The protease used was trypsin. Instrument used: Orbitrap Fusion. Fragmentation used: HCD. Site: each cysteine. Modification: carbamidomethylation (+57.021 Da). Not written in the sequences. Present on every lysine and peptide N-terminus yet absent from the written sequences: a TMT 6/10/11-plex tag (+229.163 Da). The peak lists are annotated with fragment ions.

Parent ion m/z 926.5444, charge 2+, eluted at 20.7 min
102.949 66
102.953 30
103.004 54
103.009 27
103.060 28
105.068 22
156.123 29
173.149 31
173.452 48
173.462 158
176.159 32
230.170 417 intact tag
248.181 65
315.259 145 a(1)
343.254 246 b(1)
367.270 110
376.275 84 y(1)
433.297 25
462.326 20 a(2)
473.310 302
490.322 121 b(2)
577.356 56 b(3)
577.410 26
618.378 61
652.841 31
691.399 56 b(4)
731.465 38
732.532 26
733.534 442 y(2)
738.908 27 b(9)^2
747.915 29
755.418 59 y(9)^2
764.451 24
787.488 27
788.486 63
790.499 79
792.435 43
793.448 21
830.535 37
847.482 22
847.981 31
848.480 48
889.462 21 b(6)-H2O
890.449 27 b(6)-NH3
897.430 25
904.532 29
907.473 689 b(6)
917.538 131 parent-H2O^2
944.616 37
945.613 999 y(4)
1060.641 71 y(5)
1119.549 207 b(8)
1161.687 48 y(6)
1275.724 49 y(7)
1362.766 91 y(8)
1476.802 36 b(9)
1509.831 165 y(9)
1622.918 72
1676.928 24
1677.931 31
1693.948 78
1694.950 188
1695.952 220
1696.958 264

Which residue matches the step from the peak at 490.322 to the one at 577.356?
It works out to 87.034, which fits serine (S) (residue mass 87.032).

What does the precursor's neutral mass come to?
The neutral mass is 1851.074 Da, from (m/z − 1.00728) × 2.

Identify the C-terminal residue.
Lysine, written K.

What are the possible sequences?
IFSNTDPDKK [0.99]

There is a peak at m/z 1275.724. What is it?
m/z 1275.724 is y(7): the last 7 residues (NTDPDKK), charge 1+.

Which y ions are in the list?
y1, y2, y4, y5, y6, y7, y8 and y9.